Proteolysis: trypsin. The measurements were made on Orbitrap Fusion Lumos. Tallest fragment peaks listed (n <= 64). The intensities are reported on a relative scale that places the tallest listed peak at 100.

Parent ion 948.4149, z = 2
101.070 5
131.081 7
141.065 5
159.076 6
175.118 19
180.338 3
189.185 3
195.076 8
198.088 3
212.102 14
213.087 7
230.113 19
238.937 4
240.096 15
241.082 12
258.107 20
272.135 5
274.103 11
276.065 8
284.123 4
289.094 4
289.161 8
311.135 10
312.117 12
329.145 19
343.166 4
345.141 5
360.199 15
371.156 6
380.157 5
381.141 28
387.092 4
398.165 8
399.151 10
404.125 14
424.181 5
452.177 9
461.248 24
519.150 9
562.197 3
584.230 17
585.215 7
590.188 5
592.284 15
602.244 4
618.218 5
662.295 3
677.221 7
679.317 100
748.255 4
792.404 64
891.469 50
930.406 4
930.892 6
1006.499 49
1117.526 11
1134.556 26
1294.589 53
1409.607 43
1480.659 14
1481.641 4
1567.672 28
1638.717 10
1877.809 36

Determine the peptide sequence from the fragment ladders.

The precursor is at m/z 948.4149, its charge is 2+, and its neutral mass is 1894.815 Da.

Beginning at water plus a proton (19.018), read the y ions from the C-terminus:
y1 175.118: +156.100 = R
y2 289.161: +114.043 = N
y3 360.199: +71.038 = A
y4 461.248: +101.049 = T
y5 592.284: +131.036 = M
y6 679.317: +87.033 = S
y7 792.404: +113.087 = L/I
y8 891.469: +99.065 = V
y9 1006.499: +115.030 = D
y10 1134.556: +128.057 = Q
y11 1294.589: +160.033 = C(+57.02)
y12 1409.607: +115.018 = D
y13 1480.659: +71.052 = A
y14 1567.672: +87.013 = S
y15 1638.717: +71.045 = A
Whole peptide (MH+) minus the last y ion: 257.11 = possibly A + W, or E + Q

The b series is read from the N-terminus and starts from a proton (1.007):
b2 258.107: +257.100 = possibly A + W, or C(+57.02) + P, or E + Q
b3 329.145: +71.038 = A
b(n) 602.244: +273.099 = possibly C(+57.02) + L/I, or S + W

Putting the steps together: [257.100 Da]ASADC[Carbamidomethyl]QDVLSMTANR. This is not a full sequence. Read L as L or I.

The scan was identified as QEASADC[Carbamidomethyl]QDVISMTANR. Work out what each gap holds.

257.100 = QE (calculated 257.101)
The whole peptide comes to 1894.815 Da, against 1894.815 measured.

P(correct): 99%
Fragment assignments: 175.12 -> y1 +R; 289.16 -> y2 +N; 360.20 -> y3 +A; 461.25 -> y4 +T; 592.28 -> y5 +M; 679.32 -> y6 +S; 792.40 -> y7 +I; 891.47 -> y8 +V; 1006.50 -> y9 +D; 1134.56 -> y10 +Q; 1294.59 -> y11 +C[Carbamidomethyl]; 1409.61 -> y12 +D; 1480.66 -> y13 +A; 1567.67 -> y14 +S; 1638.72 -> y15 +A; 258.11 -> b2 +QE; 329.15 -> b3 +A; 602.24 -> b6 +SAD; 272.14 -> y2-NH3; 343.17 -> y3-NH3; 662.30 -> y6-NH3; 1117.53 -> y10-NH3; 240.10 -> b2-H2O; 241.08 -> b2-NH3; 311.14 -> b3-H2O; 312.12 -> b3-NH3; 398.17 -> b4-H2O; 399.15 -> b4-NH3; 584.23 -> b6-H2O; 585.22 -> b6-NH3; 101.07 -> a1; 230.11 -> a2; 131.08 -> internal-AS-CO; 141.07 -> internal-AS-H2O; 159.08 -> internal-AS; 274.10 -> internal-SAD; 276.07 -> internal-DC[Carbamidomethyl]; 289.09 -> internal-C[Carbamidomethyl]Q; 345.14 -> internal-ASAD; 404.13 -> internal-DC[Carbamidomethyl]Q; 519.15 -> internal-DC[Carbamidomethyl]QD